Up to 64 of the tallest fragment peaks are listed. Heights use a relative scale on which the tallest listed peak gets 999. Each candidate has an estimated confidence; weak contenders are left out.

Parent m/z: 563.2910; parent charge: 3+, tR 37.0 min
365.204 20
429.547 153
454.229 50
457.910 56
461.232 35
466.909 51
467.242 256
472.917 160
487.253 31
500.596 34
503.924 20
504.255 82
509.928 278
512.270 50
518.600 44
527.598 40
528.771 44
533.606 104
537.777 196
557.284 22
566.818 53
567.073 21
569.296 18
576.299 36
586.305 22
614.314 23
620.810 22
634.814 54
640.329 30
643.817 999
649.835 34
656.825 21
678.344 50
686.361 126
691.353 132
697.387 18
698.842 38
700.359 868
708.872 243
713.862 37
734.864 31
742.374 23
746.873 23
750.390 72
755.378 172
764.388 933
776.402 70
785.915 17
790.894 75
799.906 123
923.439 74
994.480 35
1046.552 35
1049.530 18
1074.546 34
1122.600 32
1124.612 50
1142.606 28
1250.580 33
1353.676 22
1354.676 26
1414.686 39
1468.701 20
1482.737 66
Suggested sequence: ARHFGKEFTPDLQAA - 99%
Mods: none | Formula: C76H114N22O22 | Calculated mass: 1686.8478 Da | Matched intensity: 59% | Bond coverage: 11 of 14 | Order not shown by the fragments: A1-H3, E7-F8
Peaks accounted for:
365.204 20 b3
429.547 153 ?
454.229 50 int. PDLQ
457.910 56 ?
461.232 35 ?
466.909 51 ?
467.242 256 ?
472.917 160 ?
487.253 31 b8^2
500.596 34 ?
503.924 20 ?
504.255 82 ?
509.928 278 ?
512.270 50 b4
518.600 44 ?
527.598 40 ?
528.771 44 b9-18^2
533.606 104 ?
537.777 196 b9^2
557.284 22 p-18^3
566.818 53 ?
567.073 21 ?
569.296 18 b5
576.299 36 ?
586.305 22 b10^2
614.314 23 y6
620.810 22 ?
634.814 54 b11-18^2
640.329 30 ?
643.817 999 b11^2
649.835 34 ?
656.825 21 ?
678.344 50 ?
686.361 126 ?
691.353 132 b12-18^2
697.387 18 b6
698.842 38 ?
700.359 868 b12^2
708.872 243 ?
713.862 37 ?
734.864 31 ?
742.374 23 ?
746.873 23 ?
750.390 72 ?
755.378 172 b13-18^2
764.388 933 b13^2
776.402 70 ?
785.915 17 ?
790.894 75 b14-18^2
799.906 123 b14^2
923.439 74 ?
994.480 35 ?
1046.552 35 a9
1049.530 18 ?
1074.546 34 b9
1122.600 32 ?
1124.612 50 ?
1142.606 28 ?
1250.580 33 ?
1353.676 22 ?
1354.676 26 ?
1414.686 39 ?
1468.701 20 ?
1482.737 66 ?

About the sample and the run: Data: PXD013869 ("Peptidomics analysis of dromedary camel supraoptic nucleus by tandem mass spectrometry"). Source organism: Camelus dromedarius. Supraoptic nucleus extracted in aqueous 2,5-dihydroxybenzoic acid; extracts pooled by season, fractionated on C18 HPLC (HFBA) every 2 min; selected fractions analysed by nano-LC (PepMap C18, formic acid/acetonitrile) MS/MS on Bruker Impact HD with CaptiveSpray. Recorded for this sample: run type: fraction series; material: supraoptic nucleus; setting: winter; extract: aqueous 2,5-dihydroxybenzoic acid extract, C18 HPLC fraction. Was there a digestion step? No, the peptides were measured without protease treatment. The peptides were measured on impact HD.